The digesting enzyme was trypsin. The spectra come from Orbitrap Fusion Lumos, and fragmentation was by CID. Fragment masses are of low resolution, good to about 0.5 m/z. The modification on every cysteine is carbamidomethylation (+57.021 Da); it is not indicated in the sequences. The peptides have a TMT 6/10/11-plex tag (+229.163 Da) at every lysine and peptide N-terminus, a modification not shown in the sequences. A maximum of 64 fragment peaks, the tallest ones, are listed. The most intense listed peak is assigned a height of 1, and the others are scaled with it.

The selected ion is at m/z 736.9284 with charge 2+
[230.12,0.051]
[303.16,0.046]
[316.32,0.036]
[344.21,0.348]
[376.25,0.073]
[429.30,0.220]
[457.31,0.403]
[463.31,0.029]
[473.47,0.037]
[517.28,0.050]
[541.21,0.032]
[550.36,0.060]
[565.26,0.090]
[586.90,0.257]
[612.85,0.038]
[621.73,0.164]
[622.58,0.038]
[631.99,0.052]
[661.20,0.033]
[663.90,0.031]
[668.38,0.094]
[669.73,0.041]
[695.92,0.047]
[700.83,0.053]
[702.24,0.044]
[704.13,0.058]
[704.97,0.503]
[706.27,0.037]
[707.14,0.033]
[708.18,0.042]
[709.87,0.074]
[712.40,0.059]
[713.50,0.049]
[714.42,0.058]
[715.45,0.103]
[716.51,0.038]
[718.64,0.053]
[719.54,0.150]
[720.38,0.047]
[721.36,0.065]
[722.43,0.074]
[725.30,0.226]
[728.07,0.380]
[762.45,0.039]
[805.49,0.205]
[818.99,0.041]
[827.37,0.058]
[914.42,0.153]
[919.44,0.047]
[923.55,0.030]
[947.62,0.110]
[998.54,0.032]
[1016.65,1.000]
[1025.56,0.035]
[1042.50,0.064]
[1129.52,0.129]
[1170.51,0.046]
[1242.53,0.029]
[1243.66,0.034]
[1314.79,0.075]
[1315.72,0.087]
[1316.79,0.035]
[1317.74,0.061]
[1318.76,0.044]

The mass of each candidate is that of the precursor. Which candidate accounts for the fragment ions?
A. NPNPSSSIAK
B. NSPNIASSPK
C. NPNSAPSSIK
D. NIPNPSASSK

Option D, NIPNPSASSK.

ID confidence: firm
Peak identities: 376.25 = y_1 +K; 463.31 = y_2 +S; 550.36 = y_3 +S; 805.49 = y_6 +PSA; 919.44 = y_7 +N; 1016.65 = y_8 +P; 1129.52 = y_9 +I; 565.26 = y_9²⁺; 344.21 = b_1 +N; 457.31 = b_2 +I; 668.38 = b_4 +PN; 923.55 = b_7 +PSA; 998.54 = y_8-H2O; 316.32 = a_1; 429.30 = a_2; 728.07 = precursor-H2O²⁺